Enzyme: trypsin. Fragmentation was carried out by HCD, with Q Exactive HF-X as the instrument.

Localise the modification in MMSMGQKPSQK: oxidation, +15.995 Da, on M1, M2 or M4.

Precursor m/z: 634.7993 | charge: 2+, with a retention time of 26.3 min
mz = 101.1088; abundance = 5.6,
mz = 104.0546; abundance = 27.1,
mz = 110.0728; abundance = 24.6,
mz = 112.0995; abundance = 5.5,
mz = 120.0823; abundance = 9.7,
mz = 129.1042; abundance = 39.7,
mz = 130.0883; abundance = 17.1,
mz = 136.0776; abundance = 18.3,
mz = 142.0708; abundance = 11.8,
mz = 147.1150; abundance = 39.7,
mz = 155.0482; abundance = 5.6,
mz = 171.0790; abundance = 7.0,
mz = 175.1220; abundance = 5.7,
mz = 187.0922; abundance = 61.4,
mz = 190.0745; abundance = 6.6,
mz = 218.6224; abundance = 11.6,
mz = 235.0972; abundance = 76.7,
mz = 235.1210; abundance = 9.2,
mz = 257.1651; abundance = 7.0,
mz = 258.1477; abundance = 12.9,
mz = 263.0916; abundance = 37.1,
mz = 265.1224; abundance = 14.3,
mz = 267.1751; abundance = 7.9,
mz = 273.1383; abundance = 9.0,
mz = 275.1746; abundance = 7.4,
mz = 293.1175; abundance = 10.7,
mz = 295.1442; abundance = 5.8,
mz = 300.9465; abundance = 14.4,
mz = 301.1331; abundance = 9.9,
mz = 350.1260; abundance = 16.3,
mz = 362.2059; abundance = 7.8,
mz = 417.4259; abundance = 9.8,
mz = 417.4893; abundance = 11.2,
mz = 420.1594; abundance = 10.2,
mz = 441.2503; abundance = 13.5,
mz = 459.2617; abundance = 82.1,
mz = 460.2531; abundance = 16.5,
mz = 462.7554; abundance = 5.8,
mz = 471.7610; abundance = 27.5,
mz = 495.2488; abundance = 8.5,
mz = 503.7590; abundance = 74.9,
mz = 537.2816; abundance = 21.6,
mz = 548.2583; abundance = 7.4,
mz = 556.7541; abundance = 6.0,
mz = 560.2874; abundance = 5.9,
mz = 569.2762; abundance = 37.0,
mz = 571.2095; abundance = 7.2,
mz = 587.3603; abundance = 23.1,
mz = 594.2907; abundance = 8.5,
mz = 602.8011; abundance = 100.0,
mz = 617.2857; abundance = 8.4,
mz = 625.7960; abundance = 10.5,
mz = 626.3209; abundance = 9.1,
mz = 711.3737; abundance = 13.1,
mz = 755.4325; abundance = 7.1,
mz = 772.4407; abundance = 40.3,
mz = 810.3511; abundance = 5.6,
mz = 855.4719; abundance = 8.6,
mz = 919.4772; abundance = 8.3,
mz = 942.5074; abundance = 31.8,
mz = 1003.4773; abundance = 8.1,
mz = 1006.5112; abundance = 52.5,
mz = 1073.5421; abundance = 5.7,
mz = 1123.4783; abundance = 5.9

Localization to M4 is in line with b2 at 263.0916, y9++ at 503.7590 and y9 at 1006.5112; localization to M2 is not. The ions b2 at 263.0916, y9++ at 503.7590 and y9 at 1006.5112 fit M4 and not M1. The site is M4: MMSM(+15.99)GQKPSQK.

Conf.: high
Matched peaks: 101.1088 = immonium K; 104.0546 = immonium M; 129.1042 = y1-H2O; 130.0883 = y1-NH3; 147.1150 = y1; 235.0972 = a2; 257.1651 = y2-H2O; 258.1477 = y2-NH3; 263.0916 = b2; 275.1746 = y2; 350.1260 = b3; 362.2059 = y3; 420.1594 = int SM(+15.99)GQ; 441.2503 = y4-H2O; 459.2617 = y4; 471.7610 = y9-CH4SO++; 495.2488 = y9-NH3++; 503.7590 = y9++; 537.2816 = y10-CH4SO++; 569.2762 = y10++; 587.3603 = y5; 602.8011 = parent-CH4SO++; 625.7960 = parent-H2O++; 772.4407 = y7; 919.4772 = y8; 942.5074 = y9-CH4SO; 1006.5112 = y9